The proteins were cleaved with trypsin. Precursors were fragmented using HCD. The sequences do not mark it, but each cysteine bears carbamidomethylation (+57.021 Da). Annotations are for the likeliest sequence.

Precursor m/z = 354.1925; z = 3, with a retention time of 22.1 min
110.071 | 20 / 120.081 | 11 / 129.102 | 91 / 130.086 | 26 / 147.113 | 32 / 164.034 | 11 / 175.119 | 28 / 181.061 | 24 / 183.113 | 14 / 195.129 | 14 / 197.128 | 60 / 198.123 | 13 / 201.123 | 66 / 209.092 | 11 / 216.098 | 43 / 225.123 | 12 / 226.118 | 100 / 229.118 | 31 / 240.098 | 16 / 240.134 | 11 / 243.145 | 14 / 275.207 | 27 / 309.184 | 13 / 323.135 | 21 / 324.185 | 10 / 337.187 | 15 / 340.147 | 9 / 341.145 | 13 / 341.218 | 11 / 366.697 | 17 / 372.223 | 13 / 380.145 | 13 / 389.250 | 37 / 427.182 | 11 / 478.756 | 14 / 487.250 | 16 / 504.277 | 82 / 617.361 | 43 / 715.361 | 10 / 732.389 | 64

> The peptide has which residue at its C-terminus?
K, that is, lysine.

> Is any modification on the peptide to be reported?
Yes, it bears deamidation on N6.

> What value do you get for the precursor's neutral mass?
The value is 1059.556 Da, the product of (m/z − 1.00728) and 3.

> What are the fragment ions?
{"147.113": "y1 +K", "275.207": "y2 +K", "389.250": "y3 +N", "195.129": "y3^2+", "504.277": "y4 +N[Deamidated]", "617.361": "y5 +I", "309.184": "y5^2+", "732.389": "y6 +D", "366.697": "y6^2+", "216.098": "b2 +SQ", "129.102": "y1-H2O", "130.086": "y1-NH3", "372.223": "y3-NH3", "487.250": "y4-NH3", "715.361": "y6-NH3", "478.756": "y8-NH3^2+", "427.182": "b4-NH3", "201.123": "int LD-CO", "229.118": "int LD", "243.145": "int NK"}

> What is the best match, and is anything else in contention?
{"SQLDIN[Deamidated]NKK": "firm"}

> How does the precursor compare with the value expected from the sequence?
The calculated value is m/z 354.1926, and the resulting error is -0.3 ppm.

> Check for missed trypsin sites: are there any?
1 found, after K8.